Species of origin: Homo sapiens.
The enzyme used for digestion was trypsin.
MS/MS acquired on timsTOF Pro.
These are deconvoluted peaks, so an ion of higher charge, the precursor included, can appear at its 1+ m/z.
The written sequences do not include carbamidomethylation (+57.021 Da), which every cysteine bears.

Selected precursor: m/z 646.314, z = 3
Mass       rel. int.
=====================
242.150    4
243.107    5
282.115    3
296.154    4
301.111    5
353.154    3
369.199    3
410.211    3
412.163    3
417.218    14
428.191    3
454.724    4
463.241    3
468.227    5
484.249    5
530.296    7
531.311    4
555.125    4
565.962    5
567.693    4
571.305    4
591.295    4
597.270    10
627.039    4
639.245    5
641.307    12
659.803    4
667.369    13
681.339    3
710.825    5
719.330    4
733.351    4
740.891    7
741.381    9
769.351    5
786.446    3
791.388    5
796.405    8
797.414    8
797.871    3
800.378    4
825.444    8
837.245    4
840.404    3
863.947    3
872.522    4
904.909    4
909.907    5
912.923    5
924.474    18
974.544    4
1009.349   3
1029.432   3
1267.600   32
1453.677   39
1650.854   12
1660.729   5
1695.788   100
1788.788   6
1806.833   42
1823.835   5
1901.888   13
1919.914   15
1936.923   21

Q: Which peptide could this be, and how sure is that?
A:
- IQNQWDEVQEHLQNR 99%

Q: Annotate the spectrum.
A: 417.218 -> y3; 530.296 -> y4; 667.369 -> y5; 796.405 -> y6; 924.474 -> y7; 1267.600 -> y10; 1453.677 -> y11; 791.388 -> y12++; 1695.788 -> y13; 1823.835 -> y14; 242.150 -> b2; 484.249 -> b4; 1806.833 -> y14-NH3; 1936.923 -> precursor; 243.107 -> int. QN

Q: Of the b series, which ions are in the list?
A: b2 and b4.

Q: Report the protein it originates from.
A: Dystrophin (DMD, P11532), residues 2557 to 2571.

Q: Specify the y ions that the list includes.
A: y3, y4, y5, y6, y7, y10, y11, y12, y13 and y14.

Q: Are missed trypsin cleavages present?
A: None present.